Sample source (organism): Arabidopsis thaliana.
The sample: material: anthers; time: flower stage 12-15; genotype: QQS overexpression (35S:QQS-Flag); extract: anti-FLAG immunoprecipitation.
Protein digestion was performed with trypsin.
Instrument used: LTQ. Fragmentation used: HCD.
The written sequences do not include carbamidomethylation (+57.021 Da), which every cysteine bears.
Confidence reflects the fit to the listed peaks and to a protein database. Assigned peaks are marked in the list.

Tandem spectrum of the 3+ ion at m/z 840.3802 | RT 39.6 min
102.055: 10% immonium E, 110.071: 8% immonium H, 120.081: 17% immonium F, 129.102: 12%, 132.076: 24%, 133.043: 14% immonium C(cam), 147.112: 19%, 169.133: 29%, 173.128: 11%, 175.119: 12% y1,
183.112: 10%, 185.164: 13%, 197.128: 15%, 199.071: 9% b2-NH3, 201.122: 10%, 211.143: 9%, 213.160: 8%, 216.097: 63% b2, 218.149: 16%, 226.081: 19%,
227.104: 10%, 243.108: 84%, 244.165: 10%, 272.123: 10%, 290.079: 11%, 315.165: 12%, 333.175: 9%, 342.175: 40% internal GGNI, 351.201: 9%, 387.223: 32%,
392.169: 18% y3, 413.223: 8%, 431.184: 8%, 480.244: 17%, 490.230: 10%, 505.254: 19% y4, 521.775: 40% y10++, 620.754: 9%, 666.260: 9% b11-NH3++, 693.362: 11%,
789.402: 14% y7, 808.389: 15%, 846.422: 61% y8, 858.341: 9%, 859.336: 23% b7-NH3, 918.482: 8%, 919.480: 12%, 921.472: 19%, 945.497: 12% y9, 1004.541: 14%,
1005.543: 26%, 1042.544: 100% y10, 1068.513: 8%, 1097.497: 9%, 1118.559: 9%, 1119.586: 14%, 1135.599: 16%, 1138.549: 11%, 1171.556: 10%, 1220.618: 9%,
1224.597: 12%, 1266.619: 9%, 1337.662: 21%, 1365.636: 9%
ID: QSFFHNDPTNCEPVGGNILGCR
Certainty: high
Intensity explained: 41%
Cleavages seen: 8 of 21